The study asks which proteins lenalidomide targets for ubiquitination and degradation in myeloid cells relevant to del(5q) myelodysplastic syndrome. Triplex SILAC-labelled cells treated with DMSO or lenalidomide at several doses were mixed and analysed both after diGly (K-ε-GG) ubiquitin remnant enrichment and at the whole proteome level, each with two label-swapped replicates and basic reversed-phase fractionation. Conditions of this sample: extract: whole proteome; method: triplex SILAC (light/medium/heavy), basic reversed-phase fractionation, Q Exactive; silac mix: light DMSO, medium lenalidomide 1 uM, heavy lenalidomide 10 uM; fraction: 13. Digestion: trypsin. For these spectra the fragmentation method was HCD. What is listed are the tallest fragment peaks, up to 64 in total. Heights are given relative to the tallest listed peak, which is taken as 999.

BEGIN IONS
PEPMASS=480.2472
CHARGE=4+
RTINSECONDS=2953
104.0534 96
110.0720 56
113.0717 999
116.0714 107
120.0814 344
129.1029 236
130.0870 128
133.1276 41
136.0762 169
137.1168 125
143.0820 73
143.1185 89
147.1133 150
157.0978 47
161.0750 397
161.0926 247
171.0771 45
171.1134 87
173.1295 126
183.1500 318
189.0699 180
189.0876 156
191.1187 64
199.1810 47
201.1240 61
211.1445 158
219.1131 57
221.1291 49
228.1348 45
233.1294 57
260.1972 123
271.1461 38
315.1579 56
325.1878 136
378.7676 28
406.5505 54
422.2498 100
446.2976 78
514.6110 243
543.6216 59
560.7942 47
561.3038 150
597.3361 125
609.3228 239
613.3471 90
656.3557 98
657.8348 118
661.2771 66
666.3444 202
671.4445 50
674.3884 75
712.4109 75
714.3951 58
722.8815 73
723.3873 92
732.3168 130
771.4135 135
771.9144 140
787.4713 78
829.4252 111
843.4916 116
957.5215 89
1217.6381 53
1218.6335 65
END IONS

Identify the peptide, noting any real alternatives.
GMTSPINPYKDHMSVLK
Reliability: 99%

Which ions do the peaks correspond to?
mz,ion
161.08,a2
514.61,y13(3+)
609.32,y10(2+)
129.10,y1-H2O
666.34,y11(2+)
189.07,b2
136.08,immonium Y
147.11,y1
771.91,y13(2+) iso1
325.19,internal PIN
771.41,y13(2+)
130.09,y1-NH3
260.20,y2
657.83,y11-NH3(2+)
829.43,y7
104.05,immonium M
723.39,y12(2+) iso1
957.52,y8
446.30,y4
722.88,y12(2+)
1218.63,y10 iso1
543.62,y14(3+)
714.40,y6
110.07,immonium H
406.55,y10(3+)
1217.64,y10
560.79,y9(2+)

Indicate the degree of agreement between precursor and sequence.
A theoretical m/z of 480.2445 puts the error at +5.7 ppm.

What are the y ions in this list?
y1, y2, y4, y6, y7, y8, y9, y10, y11, y12, y13 and y14.